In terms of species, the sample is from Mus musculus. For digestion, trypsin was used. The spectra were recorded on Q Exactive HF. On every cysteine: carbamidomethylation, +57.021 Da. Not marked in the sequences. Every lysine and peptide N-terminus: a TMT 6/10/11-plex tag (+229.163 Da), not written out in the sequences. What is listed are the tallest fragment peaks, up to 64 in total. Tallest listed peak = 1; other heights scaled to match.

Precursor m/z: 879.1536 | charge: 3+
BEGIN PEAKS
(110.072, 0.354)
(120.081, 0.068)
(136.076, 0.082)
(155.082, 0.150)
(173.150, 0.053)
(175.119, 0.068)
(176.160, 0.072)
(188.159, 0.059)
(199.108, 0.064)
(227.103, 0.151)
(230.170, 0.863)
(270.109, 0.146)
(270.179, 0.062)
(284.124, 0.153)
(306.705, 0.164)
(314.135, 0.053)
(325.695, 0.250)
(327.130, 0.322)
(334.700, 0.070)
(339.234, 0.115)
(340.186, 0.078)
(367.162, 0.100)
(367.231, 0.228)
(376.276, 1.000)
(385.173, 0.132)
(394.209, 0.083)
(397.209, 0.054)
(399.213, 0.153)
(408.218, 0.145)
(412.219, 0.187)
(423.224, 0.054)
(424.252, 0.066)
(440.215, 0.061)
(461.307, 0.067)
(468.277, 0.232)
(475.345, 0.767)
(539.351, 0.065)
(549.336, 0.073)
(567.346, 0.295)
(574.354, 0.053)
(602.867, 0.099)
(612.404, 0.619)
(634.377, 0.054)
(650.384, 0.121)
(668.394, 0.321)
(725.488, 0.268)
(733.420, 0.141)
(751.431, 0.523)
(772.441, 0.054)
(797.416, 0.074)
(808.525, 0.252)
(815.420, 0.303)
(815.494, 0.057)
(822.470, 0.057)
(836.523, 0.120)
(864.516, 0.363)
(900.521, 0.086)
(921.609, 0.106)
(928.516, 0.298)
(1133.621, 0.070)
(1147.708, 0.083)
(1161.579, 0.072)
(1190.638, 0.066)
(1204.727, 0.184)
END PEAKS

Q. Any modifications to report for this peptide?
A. Yes, the following: oxidation on M5 and oxidation on M16.

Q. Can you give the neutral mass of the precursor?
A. Take the m/z, subtract 1.00728, multiply what remains by 3, and you get 2634.439 Da.

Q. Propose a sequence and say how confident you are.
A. HTVTM[Oxidation]IPGDGIGPELM[Oxidation]LHVK, 0.99

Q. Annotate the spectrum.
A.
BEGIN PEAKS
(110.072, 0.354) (imm(H))
(120.081, 0.068) (unknown)
(136.076, 0.082) (unknown)
(155.082, 0.150) (internal PG)
(173.150, 0.053) (unknown)
(175.119, 0.068) (unknown)
(176.160, 0.072) (unknown)
(188.159, 0.059) (unknown)
(199.108, 0.064) (internal PE-CO)
(227.103, 0.151) (internal PE)
(230.170, 0.863) (whole tag)
(270.109, 0.146) (internal PGD)
(270.179, 0.062) (unknown)
(284.124, 0.153) (internal GPE)
(306.705, 0.164) (y3²⁺)
(314.135, 0.053) (unknown)
(325.695, 0.250) (b4-H2O²⁺)
(327.130, 0.322) (internal PGDG)
(334.700, 0.070) (b4²⁺)
(339.234, 0.115) (a1)
(340.186, 0.078) (internal PEL)
(367.162, 0.100) (unknown)
(367.231, 0.228) (b1)
(376.276, 1.000) (y1)
(385.173, 0.132) (unknown)
(394.209, 0.083) (unknown)
(397.209, 0.054) (internal IGPE)
(399.213, 0.153) (b5-H2O²⁺)
(408.218, 0.145) (b5²⁺)
(412.219, 0.187) (unknown)
(423.224, 0.054) (unknown)
(424.252, 0.066) (unknown)
(440.215, 0.061) (internal PGDGI)
(461.307, 0.067) (unknown)
(468.277, 0.232) (b2)
(475.345, 0.767) (y2)
(539.351, 0.065) (a3)
(549.336, 0.073) (b3-H2O)
(567.346, 0.295) (b3)
(574.354, 0.053) (unknown)
(602.867, 0.099) (unknown)
(612.404, 0.619) (y3)
(634.377, 0.054) (unknown)
(650.384, 0.121) (b4-H2O)
(668.394, 0.321) (b4)
(725.488, 0.268) (y4)
(733.420, 0.141) (unknown)
(751.431, 0.523) (b5-CH4SO)
(772.441, 0.054) (unknown)
(797.416, 0.074) (b5-H2O)
(808.525, 0.252) (y5-CH4SO)
(815.420, 0.303) (unknown)
(815.494, 0.057) (unknown)
(822.470, 0.057) (unknown)
(836.523, 0.120) (unknown)
(864.516, 0.363) (b6-CH4SO)
(900.521, 0.086) (a6)
(921.609, 0.106) (y6-CH4SO)
(928.516, 0.298) (b6)
(1133.621, 0.070) (b9-CH4SO)
(1147.708, 0.083) (y8-CH4SO)
(1161.579, 0.072) (unknown)
(1190.638, 0.066) (b10-CH4SO)
(1204.727, 0.184) (y9-CH4SO)
END PEAKS